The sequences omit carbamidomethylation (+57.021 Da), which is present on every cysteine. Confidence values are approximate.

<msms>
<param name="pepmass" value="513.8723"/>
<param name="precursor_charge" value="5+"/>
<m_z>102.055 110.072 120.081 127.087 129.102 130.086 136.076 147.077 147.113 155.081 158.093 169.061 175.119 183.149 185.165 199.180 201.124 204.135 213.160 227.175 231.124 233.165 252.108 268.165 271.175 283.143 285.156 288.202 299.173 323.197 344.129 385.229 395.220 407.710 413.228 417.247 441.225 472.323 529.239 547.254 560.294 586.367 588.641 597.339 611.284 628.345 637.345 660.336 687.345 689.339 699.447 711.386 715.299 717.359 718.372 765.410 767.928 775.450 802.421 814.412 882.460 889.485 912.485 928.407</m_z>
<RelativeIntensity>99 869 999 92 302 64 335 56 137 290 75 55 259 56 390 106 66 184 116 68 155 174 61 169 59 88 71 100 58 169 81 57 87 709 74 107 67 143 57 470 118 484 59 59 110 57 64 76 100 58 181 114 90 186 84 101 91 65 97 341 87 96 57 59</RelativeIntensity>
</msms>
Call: FKHFIEGGDLGNREEHINALIR [strong]
Mass error: +0.1 ppm
Protein: Large ribosomal subunit protein uL30 (rpl-7, Q7SBD5)
Precursor neutral mass: 2564.325 Da
Residues the ladder does not order: F1-H3, I5-E6, G7-D9, G11-H16, A19-L20
Assigned peaks: y1 at 175.119, y2 at 288.202, y4 at 472.323, y5 at 586.367, y6 at 699.447, y12(2+) at 711.386, y13(2+) at 767.928, y16(2+) at 882.460, y16(3+) at 588.641, y19(3+) at 718.372, b3 at 413.228, b4 at 560.294, b6 at 802.421, y1-17 at 158.093, y2-17 at 271.175, b3-18 at 395.220, a3 at 385.229, internal LGN at 285.156, internal INA at 299.173, immonium E at 102.055, immonium H at 110.072, immonium F at 120.081

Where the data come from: The sample comes from Neurospora crassa. Peptides were produced with trypsin as the protease. The instrument in this experiment was Q Exactive.